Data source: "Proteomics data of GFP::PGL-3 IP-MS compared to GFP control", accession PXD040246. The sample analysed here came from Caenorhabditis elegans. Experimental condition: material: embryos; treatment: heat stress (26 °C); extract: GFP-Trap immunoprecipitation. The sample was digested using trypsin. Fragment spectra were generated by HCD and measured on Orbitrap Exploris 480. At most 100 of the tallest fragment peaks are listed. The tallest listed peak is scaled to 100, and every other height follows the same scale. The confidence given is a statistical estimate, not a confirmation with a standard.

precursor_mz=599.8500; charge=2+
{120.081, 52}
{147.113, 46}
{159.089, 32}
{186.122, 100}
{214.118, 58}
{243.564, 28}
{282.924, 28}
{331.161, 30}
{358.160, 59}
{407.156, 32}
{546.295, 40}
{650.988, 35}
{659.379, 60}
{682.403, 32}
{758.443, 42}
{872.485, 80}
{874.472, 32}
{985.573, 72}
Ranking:
- NVLNVLGSLNR - 99%
Chemical formula: C51H91N17O16
Precursor mass error: +2.1 ppm
Matched intensity: 53%
Backbone bonds with an ion: 5 of 10
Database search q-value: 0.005
Protein's organism: Caenorhabditis elegans
Stretches of unproven order: N1-V2, G7-R11
Ion assignments: 546.295 is y5; 659.379 is y6; 758.443 is y7; 872.485 is y8; 985.573 is y9; 214.118 is b2; 186.122 is a2